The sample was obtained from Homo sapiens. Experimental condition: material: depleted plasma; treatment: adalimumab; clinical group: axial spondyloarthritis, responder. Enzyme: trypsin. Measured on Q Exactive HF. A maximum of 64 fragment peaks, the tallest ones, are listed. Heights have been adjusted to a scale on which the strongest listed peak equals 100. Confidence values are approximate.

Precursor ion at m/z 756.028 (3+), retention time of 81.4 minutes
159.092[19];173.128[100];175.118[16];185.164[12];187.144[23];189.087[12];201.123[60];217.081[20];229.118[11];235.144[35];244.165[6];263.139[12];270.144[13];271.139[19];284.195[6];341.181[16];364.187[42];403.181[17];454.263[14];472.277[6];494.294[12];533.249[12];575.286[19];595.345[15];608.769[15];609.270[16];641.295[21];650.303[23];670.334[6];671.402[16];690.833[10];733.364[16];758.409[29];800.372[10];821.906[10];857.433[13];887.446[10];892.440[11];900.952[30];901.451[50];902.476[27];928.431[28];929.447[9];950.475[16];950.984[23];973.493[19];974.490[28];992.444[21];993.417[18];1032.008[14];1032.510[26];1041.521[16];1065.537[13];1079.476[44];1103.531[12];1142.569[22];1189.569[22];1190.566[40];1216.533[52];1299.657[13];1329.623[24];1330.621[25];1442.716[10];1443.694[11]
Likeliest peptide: SSIDIENGFISESQ(deam)YTYALK
Conf.: high
Runners-up: -
Bond coverage: 8 of 19
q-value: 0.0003
Taxon: Homo sapiens
Neutral mass: 2265.062 Da
Residues whose order the peaks leave open: S1-D4, I5-I10, Y17-K20
Matched peaks:
| m/z | ion |
|---|---|
| 270.14 | b3-H2O+ |
| 403.18 | b4+ |
| 494.29 | y4+ |
| 595.35 | y5+ |
| 758.41 | y6+ |
| 887.45 | y7+ |
| 974.49 | y8+ |
| 1103.53 | y9+ |
| 1190.57 | y10+ |